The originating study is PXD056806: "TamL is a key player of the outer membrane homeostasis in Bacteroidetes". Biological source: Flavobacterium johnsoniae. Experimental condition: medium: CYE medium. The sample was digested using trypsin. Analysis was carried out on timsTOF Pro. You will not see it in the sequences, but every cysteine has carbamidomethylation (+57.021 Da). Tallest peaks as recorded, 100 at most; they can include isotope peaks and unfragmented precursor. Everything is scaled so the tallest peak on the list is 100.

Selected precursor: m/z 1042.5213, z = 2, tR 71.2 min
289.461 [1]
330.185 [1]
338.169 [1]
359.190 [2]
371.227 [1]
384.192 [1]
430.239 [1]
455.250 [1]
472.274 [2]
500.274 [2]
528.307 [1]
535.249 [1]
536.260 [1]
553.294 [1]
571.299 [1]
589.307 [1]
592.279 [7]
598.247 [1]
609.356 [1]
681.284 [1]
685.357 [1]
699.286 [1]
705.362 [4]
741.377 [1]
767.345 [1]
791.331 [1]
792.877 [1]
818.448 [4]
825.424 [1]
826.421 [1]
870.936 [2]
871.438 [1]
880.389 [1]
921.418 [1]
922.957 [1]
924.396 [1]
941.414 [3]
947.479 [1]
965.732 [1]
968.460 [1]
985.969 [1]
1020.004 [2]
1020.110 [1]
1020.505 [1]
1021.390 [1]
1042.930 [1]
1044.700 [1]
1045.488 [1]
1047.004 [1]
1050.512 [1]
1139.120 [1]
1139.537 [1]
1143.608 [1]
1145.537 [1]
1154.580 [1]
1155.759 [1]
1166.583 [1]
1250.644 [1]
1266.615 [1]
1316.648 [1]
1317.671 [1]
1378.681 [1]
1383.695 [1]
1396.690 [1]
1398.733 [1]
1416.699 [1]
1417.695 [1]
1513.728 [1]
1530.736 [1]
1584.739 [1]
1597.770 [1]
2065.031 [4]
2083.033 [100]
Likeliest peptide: IETGVAN[-17.0265]TGDPVEIIGMGAEK (35%); alternatively something unlisted (65%)
Measured neutral mass: 2083.028 Da
Assignments: [(535.249, "y5"), (592.279, "y6"), (705.362, "y7"), (818.448, "y8"), (947.479, "y9"), (1143.608, "y11"), (1416.699, "y14"), (1513.728, "y15"), (1584.739, "y16"), (792.877, "y16++"), (870.936, "y18++"), (985.969, "y20++"), (500.274, "b5"), (941.414, "b10"), (553.294, "b6-H2O"), (924.396, "b10-NH3"), (871.438, "y18++ M+1"), (1417.695, "y14 M+1")]